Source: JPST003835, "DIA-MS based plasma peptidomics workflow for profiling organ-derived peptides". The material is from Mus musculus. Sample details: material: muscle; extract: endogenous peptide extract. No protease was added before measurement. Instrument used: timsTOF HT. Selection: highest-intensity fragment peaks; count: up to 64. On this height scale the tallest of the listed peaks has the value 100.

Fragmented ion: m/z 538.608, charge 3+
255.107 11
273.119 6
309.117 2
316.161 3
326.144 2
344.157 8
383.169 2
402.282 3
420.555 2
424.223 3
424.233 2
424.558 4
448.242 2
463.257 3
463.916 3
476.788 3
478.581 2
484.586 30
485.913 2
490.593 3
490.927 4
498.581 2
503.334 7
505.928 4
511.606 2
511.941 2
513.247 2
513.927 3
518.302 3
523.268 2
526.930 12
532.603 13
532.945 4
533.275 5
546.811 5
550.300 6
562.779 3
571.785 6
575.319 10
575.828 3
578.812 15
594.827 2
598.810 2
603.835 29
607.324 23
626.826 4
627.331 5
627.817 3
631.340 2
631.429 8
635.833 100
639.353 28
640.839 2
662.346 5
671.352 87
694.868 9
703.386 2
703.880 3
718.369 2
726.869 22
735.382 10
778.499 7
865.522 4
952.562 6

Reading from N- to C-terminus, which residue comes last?
Residue: lysine (K).

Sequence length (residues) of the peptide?
16 residues in total.

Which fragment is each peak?
b3-H2O	255.107
b3	273.119
a4	316.161
b4-H2O	326.144
b4	344.157
b5-H2O	383.169
y3	402.282
y8++	476.788
y14+++	490.593
y14+++ isotope	490.927
y4	503.334
y9-CH4SO++	518.302
precursor-H2O+++	532.603
y10-CH4SO++	546.811
y9++	550.300
y10++	578.812
y11-NH3++	598.810
y12-CH4SO++	603.835
y11++	607.324
y12-H2O++	626.826
y12-NH3++	627.331
y5	631.429
y12++	635.833
y13-CH4SO++	639.353
y13-H2O++	662.346
y13++	671.352
y14-CH4SO++	703.386
y14-NH3++	726.869
y14++	735.382
y6	778.499
y7	865.522
y8	952.562

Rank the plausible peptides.
GSQAGGGM(+15.99)SSFKTRVK
Estimated confidence: 99%